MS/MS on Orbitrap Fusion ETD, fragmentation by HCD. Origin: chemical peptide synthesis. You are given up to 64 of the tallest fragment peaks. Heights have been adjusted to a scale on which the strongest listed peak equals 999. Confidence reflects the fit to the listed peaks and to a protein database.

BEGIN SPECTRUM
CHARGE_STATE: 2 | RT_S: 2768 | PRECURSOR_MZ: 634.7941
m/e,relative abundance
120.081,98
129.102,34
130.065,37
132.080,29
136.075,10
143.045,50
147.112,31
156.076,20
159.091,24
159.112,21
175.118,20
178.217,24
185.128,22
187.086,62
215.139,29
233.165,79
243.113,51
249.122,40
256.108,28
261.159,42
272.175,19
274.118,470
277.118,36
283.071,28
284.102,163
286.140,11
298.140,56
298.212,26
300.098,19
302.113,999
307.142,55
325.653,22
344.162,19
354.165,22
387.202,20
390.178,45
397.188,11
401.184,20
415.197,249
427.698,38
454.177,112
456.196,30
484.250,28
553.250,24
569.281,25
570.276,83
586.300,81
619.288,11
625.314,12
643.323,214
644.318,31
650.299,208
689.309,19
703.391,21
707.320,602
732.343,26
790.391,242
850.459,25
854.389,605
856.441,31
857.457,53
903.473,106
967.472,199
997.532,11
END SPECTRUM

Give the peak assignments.
  120.08 immonium F
  129.10 y1-H2O
  147.11 y1
  159.09 immonium W
  233.17 internal-LF-CO
  261.16 internal-LF
  274.12 a2
  284.10 b2-H2O
  302.11 b2
  307.14 y2
  325.65 y5++
  344.16 internal-PVM(ox)
  354.17 y6++
  387.20 a3
  390.18 y3-CH4SO
  397.19 b3-H2O
  401.18 internal-GPVM(ox)
  415.20 b3
  427.70 y7++
  454.18 y3
  553.25 y4
  586.30 y5-CH4SO
  619.29 b5
  643.32 y6-CH4SO
  644.32 y6-CH4SO M+1
  650.30 y5
  707.32 y6
  790.39 y7-CH4SO
  854.39 y7
  903.47 y8-CH4SO
  967.47 y8

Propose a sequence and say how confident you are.
DWLFGPVM(ox)C(cam)K
Conf.: confident, 99%